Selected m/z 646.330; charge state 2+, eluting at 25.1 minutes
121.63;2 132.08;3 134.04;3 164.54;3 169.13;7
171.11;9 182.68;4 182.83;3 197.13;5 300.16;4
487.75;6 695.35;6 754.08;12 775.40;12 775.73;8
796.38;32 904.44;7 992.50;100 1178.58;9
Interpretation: IGEPVTYENAAK (0.90)
Modifications: none; Molecular formula: C57H90N14O20; Intensity explained: 76%; Backbone bonds with an ion: 5 of 11; Source protein: Replication protein A 70 kDa DNA-binding subunit (RPA1, Q24492); Species: Drosophila melanogaster; Neutral mass: 1290.645 Da
What each peak is:
- 695.35: y6
- 796.38: y7
- 992.50: y9
- 1178.58: y11
- 171.11: b2
- 300.16: b3
- 487.75: y9-H2O(2+)
- 169.13: internal PV-CO
- 197.13: internal PV

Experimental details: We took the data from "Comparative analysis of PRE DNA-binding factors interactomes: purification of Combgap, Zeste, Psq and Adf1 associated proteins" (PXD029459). Organism of origin: Drosophila melanogaster. Sample conditions: strain: S2 cells; material: nuclear extract; extract: immunoprecipitation eluate. Proteins were proteolysed with trypsin. Acquired on Orbitrap Fusion Lumos.